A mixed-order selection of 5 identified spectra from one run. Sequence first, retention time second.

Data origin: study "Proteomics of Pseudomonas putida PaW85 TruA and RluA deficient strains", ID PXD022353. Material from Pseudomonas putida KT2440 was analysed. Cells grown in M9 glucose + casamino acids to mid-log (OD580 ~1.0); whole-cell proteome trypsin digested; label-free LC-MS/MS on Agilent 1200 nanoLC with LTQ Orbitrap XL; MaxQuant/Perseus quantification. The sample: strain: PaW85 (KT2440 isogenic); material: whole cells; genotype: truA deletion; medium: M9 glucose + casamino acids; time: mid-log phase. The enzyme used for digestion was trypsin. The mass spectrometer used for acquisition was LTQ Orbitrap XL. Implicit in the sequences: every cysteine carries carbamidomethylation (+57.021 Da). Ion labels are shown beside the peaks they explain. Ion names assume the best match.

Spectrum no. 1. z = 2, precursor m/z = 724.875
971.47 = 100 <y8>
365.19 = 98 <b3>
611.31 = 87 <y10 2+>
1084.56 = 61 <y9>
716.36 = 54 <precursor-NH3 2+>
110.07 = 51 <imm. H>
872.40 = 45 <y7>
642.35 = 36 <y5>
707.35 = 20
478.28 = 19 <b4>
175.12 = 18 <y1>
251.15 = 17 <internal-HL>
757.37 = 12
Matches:
* LNHLVDDKMHAR (prob. 99%)
RT (min): 45.4

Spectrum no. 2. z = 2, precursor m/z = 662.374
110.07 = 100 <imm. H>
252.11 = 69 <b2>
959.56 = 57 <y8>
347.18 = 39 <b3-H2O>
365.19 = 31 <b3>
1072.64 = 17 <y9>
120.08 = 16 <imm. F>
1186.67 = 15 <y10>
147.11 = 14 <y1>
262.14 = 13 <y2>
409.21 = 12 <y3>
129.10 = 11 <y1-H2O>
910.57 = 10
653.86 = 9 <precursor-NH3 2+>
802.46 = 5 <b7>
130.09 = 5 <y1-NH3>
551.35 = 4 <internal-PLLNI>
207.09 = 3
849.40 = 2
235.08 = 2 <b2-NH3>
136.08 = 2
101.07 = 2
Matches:
* HNLPLLNIFDK (prob. 99%)
RT (min): 194.6

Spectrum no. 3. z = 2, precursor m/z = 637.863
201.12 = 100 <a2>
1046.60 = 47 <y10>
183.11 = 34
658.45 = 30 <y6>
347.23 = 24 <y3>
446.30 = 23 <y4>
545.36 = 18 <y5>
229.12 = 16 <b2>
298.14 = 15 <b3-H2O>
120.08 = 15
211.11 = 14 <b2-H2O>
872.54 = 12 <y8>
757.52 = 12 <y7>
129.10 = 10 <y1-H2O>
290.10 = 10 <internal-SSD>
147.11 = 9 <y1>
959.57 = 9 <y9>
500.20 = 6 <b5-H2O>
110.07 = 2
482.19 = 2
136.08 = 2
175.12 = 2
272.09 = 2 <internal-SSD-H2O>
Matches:
* EVSSDVLVVSLK (prob. 99%)
RT (min): 148.6

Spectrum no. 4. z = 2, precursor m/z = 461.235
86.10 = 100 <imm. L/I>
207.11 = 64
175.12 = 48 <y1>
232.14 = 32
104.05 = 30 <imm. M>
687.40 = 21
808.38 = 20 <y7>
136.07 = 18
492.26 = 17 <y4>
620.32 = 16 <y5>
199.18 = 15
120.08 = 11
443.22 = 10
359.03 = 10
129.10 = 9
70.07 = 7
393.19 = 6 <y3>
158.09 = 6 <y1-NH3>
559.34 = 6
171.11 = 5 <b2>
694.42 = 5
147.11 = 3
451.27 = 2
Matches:
* LGMQVMSR (prob. 99%)
RT (min): 86.4

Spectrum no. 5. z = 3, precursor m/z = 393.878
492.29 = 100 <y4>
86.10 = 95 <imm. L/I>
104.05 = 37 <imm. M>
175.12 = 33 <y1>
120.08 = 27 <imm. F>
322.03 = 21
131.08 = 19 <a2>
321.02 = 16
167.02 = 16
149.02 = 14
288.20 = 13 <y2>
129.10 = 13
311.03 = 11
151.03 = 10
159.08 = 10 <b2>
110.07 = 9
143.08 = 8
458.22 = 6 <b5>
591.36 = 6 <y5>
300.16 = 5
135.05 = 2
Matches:
* SAIGEMVGFLR (prob. 99%)
RT (min): 202.7